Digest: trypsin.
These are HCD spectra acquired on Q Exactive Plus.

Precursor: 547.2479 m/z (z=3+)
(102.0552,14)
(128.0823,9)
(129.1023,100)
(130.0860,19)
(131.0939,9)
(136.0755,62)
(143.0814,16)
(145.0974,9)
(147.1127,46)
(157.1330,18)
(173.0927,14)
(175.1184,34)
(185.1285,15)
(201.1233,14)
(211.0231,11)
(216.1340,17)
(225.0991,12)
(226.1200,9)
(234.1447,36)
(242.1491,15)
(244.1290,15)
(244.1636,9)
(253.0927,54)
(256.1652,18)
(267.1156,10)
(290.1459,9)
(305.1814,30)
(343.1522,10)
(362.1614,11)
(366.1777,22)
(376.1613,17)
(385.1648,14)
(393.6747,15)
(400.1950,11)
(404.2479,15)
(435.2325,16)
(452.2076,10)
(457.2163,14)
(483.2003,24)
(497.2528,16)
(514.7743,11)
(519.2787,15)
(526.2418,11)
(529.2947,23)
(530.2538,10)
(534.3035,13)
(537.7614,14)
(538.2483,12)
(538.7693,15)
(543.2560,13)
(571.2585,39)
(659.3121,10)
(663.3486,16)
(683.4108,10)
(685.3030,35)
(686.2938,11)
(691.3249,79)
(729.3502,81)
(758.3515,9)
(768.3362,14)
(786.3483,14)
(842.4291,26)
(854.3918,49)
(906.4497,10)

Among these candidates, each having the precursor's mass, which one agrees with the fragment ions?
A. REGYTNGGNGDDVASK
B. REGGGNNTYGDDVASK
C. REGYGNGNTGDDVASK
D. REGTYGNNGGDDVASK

B, peptide REGGGNNTYGDDVASK.

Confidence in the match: high
Annotation: 102.06: E immonium; 129.10: y1-H2O; 130.09: y1-NH3; 136.08: Y immonium; 147.11: y1; 216.13: y2-H2O; 234.14: y2; 305.18: y3; 343.15: b7^2; 385.16: b8-NH3^2; 393.67: b8^2; 400.20: b4; 404.25: y4; 457.22: b5; 519.28: y5; 526.24: y10-H2O^2; 571.26: b6; 685.30: b7; 691.32: y7; 758.35: a8; 768.34: b8-H2O; 786.35: b8; 854.39: y8